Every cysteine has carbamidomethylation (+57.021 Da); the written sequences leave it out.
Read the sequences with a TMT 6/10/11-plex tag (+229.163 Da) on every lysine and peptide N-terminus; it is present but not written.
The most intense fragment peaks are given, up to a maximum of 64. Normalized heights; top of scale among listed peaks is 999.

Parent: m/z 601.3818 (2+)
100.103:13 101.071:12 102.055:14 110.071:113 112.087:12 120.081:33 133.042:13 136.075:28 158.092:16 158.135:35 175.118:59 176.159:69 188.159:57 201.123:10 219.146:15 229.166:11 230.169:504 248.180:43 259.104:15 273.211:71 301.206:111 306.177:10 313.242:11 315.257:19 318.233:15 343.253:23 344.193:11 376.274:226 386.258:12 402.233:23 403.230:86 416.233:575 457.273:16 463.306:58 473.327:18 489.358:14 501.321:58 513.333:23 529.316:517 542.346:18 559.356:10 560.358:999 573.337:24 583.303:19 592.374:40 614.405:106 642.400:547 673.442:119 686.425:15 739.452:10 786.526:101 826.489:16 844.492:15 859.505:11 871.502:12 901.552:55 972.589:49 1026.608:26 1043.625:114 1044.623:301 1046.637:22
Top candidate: ADLIPSK [secure, 99%]
PTMs: only the fixed ones | Elemental formula: C49[13C]8H98N10[15N]2O15 | Monoisotopic mass: 1200.7484 Da | Intensity explained: 74% | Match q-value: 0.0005 | Neutral mass: 1200.749 Da
Fragment ions:
mz,ion
230.169,intact tag
273.211,a1
301.206,b1
376.274,y1
416.233,b2
463.306,y2
501.321,a3
529.316,b3
542.346,y3-H2O
560.358,y3
592.374,prec-H2O(2+)
614.405,a4
642.400,b4
673.442,y4
739.452,b5
786.526,y5
826.489,b6
901.552,y6

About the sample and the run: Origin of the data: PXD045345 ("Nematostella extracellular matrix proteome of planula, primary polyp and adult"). The material is from Nematostella vectensis. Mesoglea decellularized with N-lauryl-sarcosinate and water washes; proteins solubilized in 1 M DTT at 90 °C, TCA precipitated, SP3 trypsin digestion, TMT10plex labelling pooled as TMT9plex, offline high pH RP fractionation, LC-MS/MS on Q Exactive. The sample: material: decellularized mesoglea (extracellular matrix). Proteins were subjected to digestion with trypsin. Mass spectrometer used: Q Exactive.